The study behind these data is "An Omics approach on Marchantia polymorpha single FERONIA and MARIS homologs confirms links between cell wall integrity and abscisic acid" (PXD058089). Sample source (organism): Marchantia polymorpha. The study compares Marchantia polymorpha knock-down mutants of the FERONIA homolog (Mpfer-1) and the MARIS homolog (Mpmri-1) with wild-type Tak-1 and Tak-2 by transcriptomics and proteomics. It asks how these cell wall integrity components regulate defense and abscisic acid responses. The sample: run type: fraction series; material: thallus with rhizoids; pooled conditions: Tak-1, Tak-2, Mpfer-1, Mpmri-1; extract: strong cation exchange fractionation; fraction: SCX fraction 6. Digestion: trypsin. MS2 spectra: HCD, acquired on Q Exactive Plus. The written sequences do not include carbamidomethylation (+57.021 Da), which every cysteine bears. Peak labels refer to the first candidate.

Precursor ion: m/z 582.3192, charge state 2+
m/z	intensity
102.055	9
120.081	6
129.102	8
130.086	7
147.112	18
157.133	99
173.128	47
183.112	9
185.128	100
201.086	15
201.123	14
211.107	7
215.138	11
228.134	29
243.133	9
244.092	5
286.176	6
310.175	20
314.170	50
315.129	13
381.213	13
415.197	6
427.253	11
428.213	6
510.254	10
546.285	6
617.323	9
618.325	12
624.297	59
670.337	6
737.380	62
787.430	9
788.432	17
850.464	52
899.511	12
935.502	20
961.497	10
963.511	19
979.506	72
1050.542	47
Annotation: [(147.112, "y1"), (310.175, "y2"), (381.213, "y3"), (510.254, "y4"), (624.297, "y5"), (737.380, "y6"), (850.464, "y7"), (979.506, "y8"), (1050.542, "y9"), (185.128, "b2"), (314.170, "b3"), (427.253, "b4"), (129.102, "y1-H2O"), (130.086, "y1-NH3"), (961.497, "y8-H2O"), (157.133, "a2"), (286.176, "a3"), (201.086, "int. AE"), (215.138, "int. EL-CO"), (228.134, "int. IN"), (243.133, "int. EL"), (244.092, "int. NE"), (315.129, "int. NEA"), (428.213, "int. INEA"), (102.055, "imm. E")]
Top candidate: LAELINEAYK (confidence 0.99)
Modifications: none
Formula: C53H86N12O17
Measured neutral mass: 1162.624 Da